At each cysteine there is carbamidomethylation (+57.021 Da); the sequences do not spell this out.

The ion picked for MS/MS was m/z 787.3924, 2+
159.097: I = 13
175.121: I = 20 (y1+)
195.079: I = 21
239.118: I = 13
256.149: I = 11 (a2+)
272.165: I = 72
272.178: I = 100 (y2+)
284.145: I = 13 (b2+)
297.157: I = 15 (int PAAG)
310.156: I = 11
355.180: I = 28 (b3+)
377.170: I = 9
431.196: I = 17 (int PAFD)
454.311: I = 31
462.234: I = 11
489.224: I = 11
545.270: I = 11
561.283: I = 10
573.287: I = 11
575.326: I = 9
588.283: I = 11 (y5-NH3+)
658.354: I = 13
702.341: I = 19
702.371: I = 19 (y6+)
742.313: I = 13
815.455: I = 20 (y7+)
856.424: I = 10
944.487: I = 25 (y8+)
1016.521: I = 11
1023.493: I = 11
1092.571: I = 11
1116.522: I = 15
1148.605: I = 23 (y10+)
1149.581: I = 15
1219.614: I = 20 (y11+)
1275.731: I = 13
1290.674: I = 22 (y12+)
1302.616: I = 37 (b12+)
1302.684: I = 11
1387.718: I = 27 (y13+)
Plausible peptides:
* WPAAGFELPAFDPR [very high]
PTMs: none
Calculated monoisotopic mass: 1572.7725 Da
Precursor mass error: -1.4 ppm
Explained intensity: 52%
Cleavages seen: 9 of 13
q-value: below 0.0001
Protein match: Bifunctional polynucleotide phosphatase/kinase (PNKP, Q96T60)
Taxon: Homo sapiens
Observed mass: 1572.770 Da

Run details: Species of origin: Homo sapiens. The peptides come from proteins digested with trypsin. Measurements were performed with TripleTOF 5600 as the instrument.